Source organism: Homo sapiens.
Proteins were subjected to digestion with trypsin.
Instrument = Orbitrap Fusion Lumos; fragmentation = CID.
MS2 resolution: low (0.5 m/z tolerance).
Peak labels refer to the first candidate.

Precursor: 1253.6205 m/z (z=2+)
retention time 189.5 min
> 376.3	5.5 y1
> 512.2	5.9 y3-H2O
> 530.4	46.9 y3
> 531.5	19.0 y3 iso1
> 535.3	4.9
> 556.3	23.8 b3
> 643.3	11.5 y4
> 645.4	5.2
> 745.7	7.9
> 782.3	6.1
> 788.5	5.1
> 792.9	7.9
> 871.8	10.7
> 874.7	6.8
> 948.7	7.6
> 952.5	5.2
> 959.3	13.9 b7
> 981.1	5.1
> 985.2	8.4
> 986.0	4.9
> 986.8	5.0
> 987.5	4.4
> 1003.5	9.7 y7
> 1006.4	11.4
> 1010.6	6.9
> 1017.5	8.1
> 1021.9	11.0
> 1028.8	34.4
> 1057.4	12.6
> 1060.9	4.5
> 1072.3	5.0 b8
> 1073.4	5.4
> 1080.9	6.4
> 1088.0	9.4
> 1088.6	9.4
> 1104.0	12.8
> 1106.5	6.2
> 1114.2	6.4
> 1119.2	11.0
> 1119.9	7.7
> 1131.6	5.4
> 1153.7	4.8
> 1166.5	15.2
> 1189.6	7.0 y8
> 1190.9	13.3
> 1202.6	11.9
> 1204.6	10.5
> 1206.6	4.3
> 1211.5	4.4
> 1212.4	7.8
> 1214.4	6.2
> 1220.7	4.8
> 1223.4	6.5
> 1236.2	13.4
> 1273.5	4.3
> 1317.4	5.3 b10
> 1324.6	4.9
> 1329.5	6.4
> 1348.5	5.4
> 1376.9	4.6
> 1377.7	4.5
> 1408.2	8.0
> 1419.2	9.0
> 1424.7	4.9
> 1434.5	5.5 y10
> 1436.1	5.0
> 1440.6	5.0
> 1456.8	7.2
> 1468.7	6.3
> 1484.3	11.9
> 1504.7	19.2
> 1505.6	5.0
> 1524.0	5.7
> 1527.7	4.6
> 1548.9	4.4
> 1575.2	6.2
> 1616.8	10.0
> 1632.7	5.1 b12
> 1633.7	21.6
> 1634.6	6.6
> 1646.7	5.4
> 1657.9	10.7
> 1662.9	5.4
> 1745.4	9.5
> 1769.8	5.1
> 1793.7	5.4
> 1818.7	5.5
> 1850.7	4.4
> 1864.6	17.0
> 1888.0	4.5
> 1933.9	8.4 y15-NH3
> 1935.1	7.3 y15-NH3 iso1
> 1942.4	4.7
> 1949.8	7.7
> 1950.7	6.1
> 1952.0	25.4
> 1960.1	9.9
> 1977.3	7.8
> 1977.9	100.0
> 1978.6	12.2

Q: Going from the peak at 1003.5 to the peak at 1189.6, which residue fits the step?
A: The gap amounts to 186.1; the matching residue is tryptophan (W) at residue mass 186.1.

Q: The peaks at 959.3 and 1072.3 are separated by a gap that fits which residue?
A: Observed 113.0, residue mass 113.1, matched to leucine or isoleucine (L/I).

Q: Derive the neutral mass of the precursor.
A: Computed: 2505.226 Da. Method: (m/z − 1.00728) × 2.

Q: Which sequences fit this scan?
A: [+229.1629]-NPDGTMNLMNWEC[+57.0215]AIPGK[+229.1629], probability 0.99

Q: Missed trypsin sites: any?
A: None present.

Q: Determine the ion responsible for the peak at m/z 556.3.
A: The ion at m/z 556.3 is b3, corresponding to the first 3 residues (NPD), charge 1+.

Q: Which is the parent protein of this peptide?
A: SUMO-conjugating enzyme UBC9 (UBE2I, P63279), residues 31 to 48.